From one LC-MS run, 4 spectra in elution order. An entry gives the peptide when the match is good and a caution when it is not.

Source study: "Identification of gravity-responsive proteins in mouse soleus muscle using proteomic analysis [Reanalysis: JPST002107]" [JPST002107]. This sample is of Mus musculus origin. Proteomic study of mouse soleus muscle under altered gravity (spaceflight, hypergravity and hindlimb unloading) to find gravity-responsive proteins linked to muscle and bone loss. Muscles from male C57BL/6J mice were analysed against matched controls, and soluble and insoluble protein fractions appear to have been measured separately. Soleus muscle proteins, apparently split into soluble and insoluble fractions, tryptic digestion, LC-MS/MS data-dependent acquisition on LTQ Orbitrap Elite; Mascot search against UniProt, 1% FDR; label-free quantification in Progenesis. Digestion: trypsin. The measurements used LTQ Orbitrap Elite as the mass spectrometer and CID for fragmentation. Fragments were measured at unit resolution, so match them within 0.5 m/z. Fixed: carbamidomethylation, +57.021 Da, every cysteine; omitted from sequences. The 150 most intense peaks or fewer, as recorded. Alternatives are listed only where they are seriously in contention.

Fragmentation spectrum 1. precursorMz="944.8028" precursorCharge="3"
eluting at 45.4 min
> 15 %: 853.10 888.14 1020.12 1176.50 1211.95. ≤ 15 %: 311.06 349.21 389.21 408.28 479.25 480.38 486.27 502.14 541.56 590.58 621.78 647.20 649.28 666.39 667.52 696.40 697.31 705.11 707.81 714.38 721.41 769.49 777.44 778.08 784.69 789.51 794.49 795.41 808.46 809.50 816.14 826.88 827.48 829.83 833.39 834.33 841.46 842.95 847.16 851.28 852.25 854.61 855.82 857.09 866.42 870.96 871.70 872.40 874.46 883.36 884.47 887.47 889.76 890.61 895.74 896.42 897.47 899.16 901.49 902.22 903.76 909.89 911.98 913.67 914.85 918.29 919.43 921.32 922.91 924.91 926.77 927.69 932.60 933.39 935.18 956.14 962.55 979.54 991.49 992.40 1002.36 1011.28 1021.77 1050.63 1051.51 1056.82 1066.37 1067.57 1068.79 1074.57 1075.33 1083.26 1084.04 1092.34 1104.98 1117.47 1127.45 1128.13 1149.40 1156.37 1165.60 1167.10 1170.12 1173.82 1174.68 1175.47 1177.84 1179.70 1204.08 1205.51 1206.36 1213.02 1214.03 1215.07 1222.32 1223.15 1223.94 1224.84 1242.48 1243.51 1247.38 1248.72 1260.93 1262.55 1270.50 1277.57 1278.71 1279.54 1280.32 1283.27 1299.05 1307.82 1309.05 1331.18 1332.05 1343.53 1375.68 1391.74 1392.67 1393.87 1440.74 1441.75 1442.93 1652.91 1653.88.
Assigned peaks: 714.38 = y6, 851.28 = y7, 1179.70 = y10, 1391.74 = y12, 778.08 = y13²⁺, 1020.12 = y17²⁺, 1084.04 = y18²⁺, 1222.32 = y20²⁺, 853.10 = y21³⁺, 895.74 = y22³⁺, 666.39 = b5, 794.49 = b6, 1278.71 = b10, 1441.75 = b11, 721.41 = b11²⁺, 991.49 = b16²⁺, 872.40 = b21³⁺, 649.28 = b5-NH3, 1011.28 = y17-H2O²⁺ or y17-NH3²⁺, 667.52 = b5 iso1, 795.41 = b6 iso1, 852.25 = y7 iso1, 1279.54 = b10 iso1, 1392.67 = y12 iso1, 1442.93 = b11 iso1
Potential peptides:
- FKLNYKPQ(deam)EEYPDLSKHNNHMAK | 0.30
- FKLNYKPQEEYPDLSKHNNHMAK picked at isotope +1 | 0.10
The 1 Da shift has two readings: isotope or deamidation.
Neutral mass: 2831.387 Da

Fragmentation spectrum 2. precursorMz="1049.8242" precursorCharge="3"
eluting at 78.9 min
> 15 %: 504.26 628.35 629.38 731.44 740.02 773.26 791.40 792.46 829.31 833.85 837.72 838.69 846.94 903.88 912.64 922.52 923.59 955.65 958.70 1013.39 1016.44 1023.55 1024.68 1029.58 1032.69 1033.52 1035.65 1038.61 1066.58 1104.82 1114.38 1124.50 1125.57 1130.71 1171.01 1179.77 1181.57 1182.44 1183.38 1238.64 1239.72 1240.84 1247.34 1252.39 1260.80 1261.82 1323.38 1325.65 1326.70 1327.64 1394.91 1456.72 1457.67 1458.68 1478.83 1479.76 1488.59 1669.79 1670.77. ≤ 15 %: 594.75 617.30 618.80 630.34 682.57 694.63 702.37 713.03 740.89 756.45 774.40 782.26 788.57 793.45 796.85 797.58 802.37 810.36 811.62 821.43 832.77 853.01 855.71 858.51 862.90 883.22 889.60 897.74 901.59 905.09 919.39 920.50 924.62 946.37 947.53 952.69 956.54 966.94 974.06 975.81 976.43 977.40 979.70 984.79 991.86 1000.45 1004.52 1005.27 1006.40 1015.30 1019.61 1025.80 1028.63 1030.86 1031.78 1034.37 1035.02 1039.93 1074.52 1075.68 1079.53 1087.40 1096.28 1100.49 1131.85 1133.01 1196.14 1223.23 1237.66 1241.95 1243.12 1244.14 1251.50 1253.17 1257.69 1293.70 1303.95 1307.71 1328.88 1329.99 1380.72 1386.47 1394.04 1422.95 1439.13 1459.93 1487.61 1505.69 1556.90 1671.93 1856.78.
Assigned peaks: 628.35 = y6, 791.40 = y7, 922.52 = y8, 1023.55 = y9, 1124.50 = y10, 1181.57 = y11, 1238.64 = y12, 1325.65 = y13, 1456.72 = y14, 1669.79 = y16, 504.26 = b4, 617.30 = b5, 1293.70 = b10, 740.02 = b12²⁺, 955.65 = b16²⁺, 1260.80 = b22²⁺, 991.86 = b27³⁺, 1000.45 = b8-NH3 or y19-H2O²⁺, 629.38 = y6 iso1, 792.46 = y7 iso1, 923.59 = y8 iso1, 1125.57 = y10 iso1, 1182.44 = y11 iso1, 1239.72 = y12 iso1, 1326.70 = y13 iso1, 1457.67 = y14 iso1, 1670.77 = y16 iso1
Potential peptides:
- CDIDIR(cit)KDLYANNVMSGGTTMYPGIADR | 0.50
- CDIDIRKDLYAN(deam)NVMSGGTTMYPGIADR | 0.35
Too few site-determining ions to place the modification firmly.
Neutral mass: 3146.451 Da

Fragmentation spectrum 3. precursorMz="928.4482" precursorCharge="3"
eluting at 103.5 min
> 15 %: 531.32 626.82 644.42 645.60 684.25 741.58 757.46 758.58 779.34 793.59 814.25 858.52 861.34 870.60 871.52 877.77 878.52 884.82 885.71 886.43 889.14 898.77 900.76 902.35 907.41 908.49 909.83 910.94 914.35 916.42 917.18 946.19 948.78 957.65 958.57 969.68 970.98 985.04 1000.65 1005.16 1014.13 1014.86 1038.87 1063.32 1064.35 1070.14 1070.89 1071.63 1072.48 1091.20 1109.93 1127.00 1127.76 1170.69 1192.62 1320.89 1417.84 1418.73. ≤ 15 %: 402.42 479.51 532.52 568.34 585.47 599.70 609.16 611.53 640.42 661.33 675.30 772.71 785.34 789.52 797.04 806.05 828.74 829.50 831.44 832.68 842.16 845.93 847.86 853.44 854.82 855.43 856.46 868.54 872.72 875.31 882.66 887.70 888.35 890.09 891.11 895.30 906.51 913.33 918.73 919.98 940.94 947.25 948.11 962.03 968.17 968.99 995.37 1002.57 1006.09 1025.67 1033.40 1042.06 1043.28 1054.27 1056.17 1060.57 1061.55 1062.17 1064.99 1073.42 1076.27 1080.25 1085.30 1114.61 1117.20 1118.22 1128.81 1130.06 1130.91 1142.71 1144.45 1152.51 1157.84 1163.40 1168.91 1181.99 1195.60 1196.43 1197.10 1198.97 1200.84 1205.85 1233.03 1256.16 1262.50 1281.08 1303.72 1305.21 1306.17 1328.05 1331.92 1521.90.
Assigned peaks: 531.32 = y4, 644.42 = y5, 870.60 = y7, 969.68 = y8, 1127.76 = y10, 741.58 = y14²⁺, 886.43 = b8, 793.59 = b15²⁺, 957.65 = b19²⁺, 1305.21 = b25²⁺, 757.46 = y6 or b7, 1005.16 = b20-H2O²⁺ or y19-H2O²⁺, 1014.13 = b20²⁺ or y19²⁺, 1070.89 = b21²⁺ or y9, 645.60 = y5 iso1, 871.52 = y7 iso1, 1128.81 = y10 iso1
Potential peptides:
- DCVGPEVENACAN(deam)PAAGTVILLENLR | 0.45
- DCVGPEVEN(deam)ACANPAAGTVILLENLR | 0.30
Too few site-determining ions to place the modification firmly.
Neutral mass: 2782.323 Da

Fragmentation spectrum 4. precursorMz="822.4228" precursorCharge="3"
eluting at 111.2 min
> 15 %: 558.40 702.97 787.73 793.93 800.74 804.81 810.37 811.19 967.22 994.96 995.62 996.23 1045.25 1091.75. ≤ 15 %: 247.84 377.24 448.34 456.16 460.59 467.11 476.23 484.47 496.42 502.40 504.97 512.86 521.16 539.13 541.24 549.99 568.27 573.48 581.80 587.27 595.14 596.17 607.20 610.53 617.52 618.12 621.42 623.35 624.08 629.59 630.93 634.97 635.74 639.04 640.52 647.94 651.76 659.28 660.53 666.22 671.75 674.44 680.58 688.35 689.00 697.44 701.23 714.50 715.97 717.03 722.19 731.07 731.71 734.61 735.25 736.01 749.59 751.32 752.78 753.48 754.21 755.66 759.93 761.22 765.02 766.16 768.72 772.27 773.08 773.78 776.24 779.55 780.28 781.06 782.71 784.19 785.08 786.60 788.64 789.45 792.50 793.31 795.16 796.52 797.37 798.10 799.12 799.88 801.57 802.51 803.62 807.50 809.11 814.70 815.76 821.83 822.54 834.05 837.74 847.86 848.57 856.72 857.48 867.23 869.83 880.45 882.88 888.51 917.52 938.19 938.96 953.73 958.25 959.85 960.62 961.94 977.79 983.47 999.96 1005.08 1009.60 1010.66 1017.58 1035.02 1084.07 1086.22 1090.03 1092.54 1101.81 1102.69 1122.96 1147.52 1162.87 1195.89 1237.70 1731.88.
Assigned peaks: 802.51 = y7, 917.52 = y8, 701.23 = y12²⁺, 800.74 = y14²⁺, 856.72 = y15²⁺, 967.22 = y17²⁺, 995.62 = y18²⁺, 1045.25 = y19²⁺, 784.19 = y21³⁺, 377.24 = b3, 476.23 = b4
Potential peptides:
- DFNVGGYIQAVLDRN(deam)LAENISR | 0.55
- DFNVGGYIQAVLDRNLAEN(deam)ISR | 0.35
Too few site-determining ions to place the modification firmly.
Neutral mass: 2464.247 Da